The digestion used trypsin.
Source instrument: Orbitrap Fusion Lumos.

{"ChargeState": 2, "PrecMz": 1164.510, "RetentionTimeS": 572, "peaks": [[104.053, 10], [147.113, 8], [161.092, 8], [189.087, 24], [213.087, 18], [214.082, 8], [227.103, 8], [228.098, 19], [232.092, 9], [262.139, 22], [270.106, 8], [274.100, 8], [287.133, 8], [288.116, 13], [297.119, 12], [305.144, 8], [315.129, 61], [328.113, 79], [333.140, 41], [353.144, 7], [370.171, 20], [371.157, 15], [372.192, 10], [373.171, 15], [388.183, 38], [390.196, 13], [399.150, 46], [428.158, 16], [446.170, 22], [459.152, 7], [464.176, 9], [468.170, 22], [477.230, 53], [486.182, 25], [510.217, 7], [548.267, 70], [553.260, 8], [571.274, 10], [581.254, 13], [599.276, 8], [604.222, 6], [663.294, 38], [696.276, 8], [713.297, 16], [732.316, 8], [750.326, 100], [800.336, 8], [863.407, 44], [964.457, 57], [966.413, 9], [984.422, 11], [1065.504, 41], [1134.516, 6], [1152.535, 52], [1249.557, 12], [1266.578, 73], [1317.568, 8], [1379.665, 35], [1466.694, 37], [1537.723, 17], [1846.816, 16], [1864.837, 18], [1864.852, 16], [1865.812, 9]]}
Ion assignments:
ion	m/z
y7	750.326
internal PDD	328.113
y12	1266.578
y5	548.267
b4-H2O	315.129
y9	964.457
y4	477.230
y11	1152.535
internal PDDA	399.150
y8	863.407
y10	1065.504
b4	333.140
y6	663.294
y14	1466.694
y13	1379.665
internal PDDAS	486.182
b2	189.087
b5-H2O	446.170
y2	262.139
b3-H2O	228.098
y18	1864.837
internal PD	213.087
y15	1537.723
y18-H2O	1846.816
y3-NH3	373.171
y3	390.196
y12-NH3	1249.557
imm M	104.053
internal SGS	232.092
b5	464.176
a2	161.092
internal ASQ	287.133
internal SGS-H2O	214.082
y1	147.113
y7-H2O	732.316
a4	305.144
internal MPDD	459.152
y11-H2O	1134.516
Interpretation: TSGSMPDDASLNSTTLSDASQDK [confident]
Monoisotopic mass: 2327.0071 Da; Matched intensity: 78%; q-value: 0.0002; Neutral mass: 2327.005 Da